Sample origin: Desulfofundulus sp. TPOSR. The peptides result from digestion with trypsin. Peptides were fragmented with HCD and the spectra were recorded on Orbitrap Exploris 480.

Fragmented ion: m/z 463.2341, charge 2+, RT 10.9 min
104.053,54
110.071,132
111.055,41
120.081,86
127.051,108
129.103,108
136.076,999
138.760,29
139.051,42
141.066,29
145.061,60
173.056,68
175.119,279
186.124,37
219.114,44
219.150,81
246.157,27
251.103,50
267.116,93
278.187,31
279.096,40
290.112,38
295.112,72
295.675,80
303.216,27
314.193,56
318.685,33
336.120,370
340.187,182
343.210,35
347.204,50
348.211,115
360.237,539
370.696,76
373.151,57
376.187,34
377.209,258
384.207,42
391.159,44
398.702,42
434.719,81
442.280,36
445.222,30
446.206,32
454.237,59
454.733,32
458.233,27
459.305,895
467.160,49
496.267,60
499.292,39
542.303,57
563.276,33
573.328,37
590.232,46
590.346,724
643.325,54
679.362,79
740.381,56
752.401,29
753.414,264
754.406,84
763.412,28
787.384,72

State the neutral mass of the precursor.
Applying (m/z − 1.00728) × 2 yields 924.454 Da.

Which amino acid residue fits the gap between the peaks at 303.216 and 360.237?
Gap 57.021: glycine (G), residue mass 57.021.

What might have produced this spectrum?
GDYMVGKR (0.99)

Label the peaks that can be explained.
175.119: y1
303.216: y2
360.237: y3
459.305: y4
590.346: y5
295.675: y5 2+
753.414: y6
377.209: y6 2+
434.719: y7 2+
173.056: b2
336.120: b3
467.160: b4
343.210: y3-NH3
442.280: y4-NH3
145.061: a2
186.124: internal-GK
251.103: internal-DY-CO
267.116: internal-YM-CO
279.096: internal-DY
295.112: internal-YM
104.053: imm. M
136.076: imm. Y

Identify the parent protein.
Ketol-acid reductoisomerase (NADP(+)) (ilvC, A0A6N7IMV0, Desulfofundulus thermobenzoicus), residues 258 to 265 (not unique: other genes encoding it, 1).